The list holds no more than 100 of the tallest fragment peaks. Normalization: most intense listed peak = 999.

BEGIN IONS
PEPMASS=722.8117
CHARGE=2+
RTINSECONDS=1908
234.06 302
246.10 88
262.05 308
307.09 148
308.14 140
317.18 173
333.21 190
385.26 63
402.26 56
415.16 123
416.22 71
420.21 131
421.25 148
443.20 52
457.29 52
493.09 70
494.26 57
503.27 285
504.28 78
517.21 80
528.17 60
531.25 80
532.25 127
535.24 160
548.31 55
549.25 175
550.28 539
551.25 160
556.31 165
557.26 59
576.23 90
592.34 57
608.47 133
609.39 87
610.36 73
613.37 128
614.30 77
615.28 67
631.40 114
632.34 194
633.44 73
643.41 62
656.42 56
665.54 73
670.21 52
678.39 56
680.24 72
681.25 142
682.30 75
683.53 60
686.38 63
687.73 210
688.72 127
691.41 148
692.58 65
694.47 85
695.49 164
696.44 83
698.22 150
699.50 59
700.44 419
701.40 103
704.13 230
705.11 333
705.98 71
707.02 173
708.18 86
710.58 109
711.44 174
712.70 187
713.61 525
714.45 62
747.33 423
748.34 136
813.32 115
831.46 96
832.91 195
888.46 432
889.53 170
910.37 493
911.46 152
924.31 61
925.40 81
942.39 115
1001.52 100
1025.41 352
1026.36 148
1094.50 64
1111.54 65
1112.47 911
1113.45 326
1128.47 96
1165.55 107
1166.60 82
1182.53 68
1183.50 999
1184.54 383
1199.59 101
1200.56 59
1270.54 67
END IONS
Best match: (+57.02)-GFASDYDEWAAR (0.50)
Neutral mass: 1443.609 Da
Peak annotations:
- 1183.50: y10
- 1112.47: y9
- 713.61: p-H2O(2+)
- 910.37: y7
- 747.33: y6
- 1184.54: y10 13C
- 1025.41: y8
- 1113.45: y9 13C
- 262.05: b2
- 234.06: a2
- 503.27: y4
- 632.34: y5
- 333.21: b3
- 317.18: y3
- 535.24: b5
- 911.46: y7 13C
- 698.22: b6
- 1026.36: y8 13C
- 748.34: y6 13C
- 420.21: b4
- 942.39: b8
- 813.32: b7
- 1199.59: b10
- 1128.47: b9
- 246.10: y2
- 517.21: b5-H2O
- 504.28: y4 13C
- 633.44: y5 13C
- 680.24: b6-H2O
- 1270.54: b11
- 1094.50: y9-H2O
- 924.31: b8-H2O
- 1200.56: b10 13C
- 592.34: y10(2+)
- 402.26: b4-H2O

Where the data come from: Species: Mycobacterium tuberculosis variant bovis BCG. Conditions of this sample: strain: BCG; material: membrane vesicles; extract: SDS-PAGE in-gel tryptic digest. The protease used was trypsin. The instrument in this experiment was LTQ Orbitrap Velos Pro. MS2 resolution: low (0.5 m/z tolerance).